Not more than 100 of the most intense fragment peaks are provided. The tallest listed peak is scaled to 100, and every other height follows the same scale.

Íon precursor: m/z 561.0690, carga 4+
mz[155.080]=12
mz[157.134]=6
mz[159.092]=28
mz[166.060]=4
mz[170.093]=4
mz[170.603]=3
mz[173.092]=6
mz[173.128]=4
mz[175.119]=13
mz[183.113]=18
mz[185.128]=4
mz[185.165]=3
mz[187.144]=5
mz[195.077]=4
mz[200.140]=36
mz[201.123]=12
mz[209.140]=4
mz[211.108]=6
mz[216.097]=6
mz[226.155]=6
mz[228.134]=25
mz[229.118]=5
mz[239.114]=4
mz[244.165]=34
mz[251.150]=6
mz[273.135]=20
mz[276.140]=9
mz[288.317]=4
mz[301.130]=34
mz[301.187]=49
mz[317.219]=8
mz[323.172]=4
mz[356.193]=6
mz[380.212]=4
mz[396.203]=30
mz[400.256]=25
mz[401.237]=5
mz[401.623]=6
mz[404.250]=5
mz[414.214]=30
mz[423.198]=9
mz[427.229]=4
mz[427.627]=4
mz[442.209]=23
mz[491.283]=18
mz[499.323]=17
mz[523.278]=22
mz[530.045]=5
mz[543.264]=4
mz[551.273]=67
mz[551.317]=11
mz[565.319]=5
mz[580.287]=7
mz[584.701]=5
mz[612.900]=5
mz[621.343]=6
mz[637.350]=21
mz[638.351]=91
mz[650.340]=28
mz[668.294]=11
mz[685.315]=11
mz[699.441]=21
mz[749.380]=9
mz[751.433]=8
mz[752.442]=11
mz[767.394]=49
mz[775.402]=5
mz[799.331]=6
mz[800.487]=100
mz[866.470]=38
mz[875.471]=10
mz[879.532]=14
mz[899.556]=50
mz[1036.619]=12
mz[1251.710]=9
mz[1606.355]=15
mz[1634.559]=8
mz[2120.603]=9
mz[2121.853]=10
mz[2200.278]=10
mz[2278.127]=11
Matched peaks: y2 +PK (244.165), y3 +G (301.187), y4 +V (400.256), y5 +V (499.323), y7 +SL (699.441), y8 +T (800.487), y9 +V (899.556), y10 +H (1036.619), y12 +NT (1251.710), b2 +HY (301.130), b3 +I (414.214), b4 +H (551.273), b4++ (276.140), b5 +V (650.340), y2-H2O (226.155), b3-H2O (396.203), a2 (273.135), a4 (523.278), int(GP) (155.080), int(VT-CO) (173.128), int(VT-H2O) (183.113), int(VT) (201.123), int(NT) (216.097), int(TH) (239.114), int(IH) (251.150), int(VTSL) (401.237)
Assignment: HYIHVLNLNTHVTSLVVGPK, 99%
Modified residues: none; Chemical formula: C103H165N29O27; Theoretical neutral mass: 2240.2430 Da; Error: +1.7 ppm; Share of listed intensity explained: 49%; Bond coverage: 13 of 19; Precursor neutral mass: 2240.247 Da; Order not fixed by the main ion series: H1-Y2, L6-L8, N9-T10, S14-L15, P19-K20
Likely interfering peptide: NIQAEEMVEFSSGLK, charge 3, m/z 561.28; its peaks: b2 (228.134), y3 (317.219), b3 (356.193), y4 (404.250), b4 (427.229), y5 (491.283), y6 (638.351), b6 (685.315), y7 (767.394)

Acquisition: Species: Schistosoma mansoni. Experimental condition: material: esophageal fragment; time: adult, 45 days after mouse infection. Protein digestion was performed with trypsin.